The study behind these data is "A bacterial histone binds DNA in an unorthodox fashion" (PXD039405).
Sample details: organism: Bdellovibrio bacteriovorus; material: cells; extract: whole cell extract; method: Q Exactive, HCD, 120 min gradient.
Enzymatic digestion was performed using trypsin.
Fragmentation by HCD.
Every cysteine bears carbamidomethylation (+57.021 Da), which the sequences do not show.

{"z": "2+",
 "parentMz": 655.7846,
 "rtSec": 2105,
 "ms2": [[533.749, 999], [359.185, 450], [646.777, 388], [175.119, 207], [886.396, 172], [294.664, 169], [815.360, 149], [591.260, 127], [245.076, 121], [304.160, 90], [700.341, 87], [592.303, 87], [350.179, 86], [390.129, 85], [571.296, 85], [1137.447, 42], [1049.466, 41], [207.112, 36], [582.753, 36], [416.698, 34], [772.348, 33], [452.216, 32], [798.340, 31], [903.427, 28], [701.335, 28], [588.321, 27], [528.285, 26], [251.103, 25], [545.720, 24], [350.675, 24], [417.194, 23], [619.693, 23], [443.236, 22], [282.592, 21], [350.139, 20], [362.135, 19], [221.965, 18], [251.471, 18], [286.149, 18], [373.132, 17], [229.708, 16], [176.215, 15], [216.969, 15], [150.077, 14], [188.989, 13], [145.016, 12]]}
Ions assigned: 175.119 [y(1)] | 245.076 [b(2)] | 286.149 [y(2)-H2O] | 304.160 [y(2)] | 350.179 [y(5)-H2O^2] | 350.675 [y(5)-NH3^2] | 359.185 [y(5)^2] | 373.132 [int(DEQ)] | 390.129 [b(3)-H2O] | 416.698 [y(6)^2] | 443.236 [y(3)-NH3] | 452.216 [y(7)^2] | 533.749 [y(8)^2] | 571.296 [y(4)-NH3] | 582.753 [y(9)-NH3^2] | 588.321 [y(4)] | 591.260 [y(9)^2] | 646.777 [parent-H2O^2] | 700.341 [y(5)-NH3] | 815.360 [y(6)-NH3] | 886.396 [y(7)-NH3] | 903.427 [y(7)] | 1049.466 [y(8)-NH3]
Peptide call: EDYADEQRER
Conf.: very high
Elemental formula: C52H79N17O23
Monoisotopic mass: 1309.5535 Da
Mass error: +0.9 ppm
Matched intensity: 82%
Backbone bonds with an ion: 8 of 9
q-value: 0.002
Protein match: Uncharacterized protein (B9G79_02910, A0A1Z3N548)
Protein positions: 225-234
Taxon: Bdellovibrio bacteriovorus
Measured neutral mass: 1309.555 Da
Order not shown by the fragments: Q7-R8